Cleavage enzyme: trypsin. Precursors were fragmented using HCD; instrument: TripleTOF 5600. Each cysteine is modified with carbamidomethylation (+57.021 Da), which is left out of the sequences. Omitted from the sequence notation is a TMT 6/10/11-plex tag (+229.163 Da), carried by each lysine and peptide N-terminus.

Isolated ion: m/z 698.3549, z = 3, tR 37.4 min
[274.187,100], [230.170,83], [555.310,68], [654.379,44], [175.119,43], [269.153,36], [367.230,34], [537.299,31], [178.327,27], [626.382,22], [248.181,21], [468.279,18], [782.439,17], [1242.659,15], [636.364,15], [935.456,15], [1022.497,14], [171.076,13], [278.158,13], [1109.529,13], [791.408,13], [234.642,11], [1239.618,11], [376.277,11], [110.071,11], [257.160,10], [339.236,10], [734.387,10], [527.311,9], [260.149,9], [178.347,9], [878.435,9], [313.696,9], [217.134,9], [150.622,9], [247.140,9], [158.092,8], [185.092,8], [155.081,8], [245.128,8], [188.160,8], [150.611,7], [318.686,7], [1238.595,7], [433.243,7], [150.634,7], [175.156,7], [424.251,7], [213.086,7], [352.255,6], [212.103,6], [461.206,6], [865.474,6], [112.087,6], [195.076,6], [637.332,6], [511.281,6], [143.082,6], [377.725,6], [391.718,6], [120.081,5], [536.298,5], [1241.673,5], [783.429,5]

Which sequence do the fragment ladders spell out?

The precursor at m/z 698.3549, charge 3+, has a neutral mass of 2092.043 Da.

The y ladder begins at 19.018 (water plus a proton) and is read from the C-terminus:
y1 175.119: +156.101 = R
y2 274.187: +99.068 = V
y? 637.332: +363.145 = an unassigned stretch
y? 734.387: +97.055 = P
y? 791.408: +57.021 = G
y? 878.435: +87.027 = S
y? 935.456: +57.021 = G
y? 1022.497: +87.041 = S
y? 1109.529: +87.032 = S
What remains between the final y ion and the whole peptide (MH+)? 983.52 = an unassigned stretch

Reading the b ions from the N-terminus, with a proton (1.007) as the start:
b1 367.230: +366.223 = H with the terminal +229.16
b2 468.279: +101.049 = T
b3 555.310: +87.031 = S
b4 654.379: +99.069 = V
b5 782.439: +128.060 = Q

Given the precursor mass, the b ion at 782.439 and the y ion at 1109.529 break bonds that are 202.09 apart: a gap (could be A + M, or T + T, in either order)

Result: HTSVQ[gap 202.09]SSGSGP[gap 363.145]VR, incomplete where a mass is shown.

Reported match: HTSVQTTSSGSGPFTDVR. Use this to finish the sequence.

Gap 202.09 -> TT (202.095)
Gap 363.145 -> FTD (363.143)
The whole peptide comes to 2092.039 Da, against 2092.043 measured.

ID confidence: 0.99
Annotation: H immonium 110.071; R-NH3 immonium 112.087; F immonium 120.081; GP internal 155.081; y1-NH3 158.092; y1 175.119; PF-CO internal 217.134; whole tag 230.170; b2++ 234.642; PF internal 245.128; y2-NH3 257.160; b3-H2O++ 269.153; y2 274.187; b3++ 278.158; b4-H2O++ 318.686; a1 339.236; b1 367.230; b5++ 391.718; b6-H2O++ 433.243; PFTD internal 461.206; b2 468.279; a3 527.311; b3-H2O 537.299; b3 555.310; a4 626.382; b4-H2O 636.364; y5 637.332; b4 654.379; y6 734.387; b5 782.439; y7 791.408; b6-H2O 865.474; y8 878.435; y9 935.456; y10 1022.497; y11 1109.529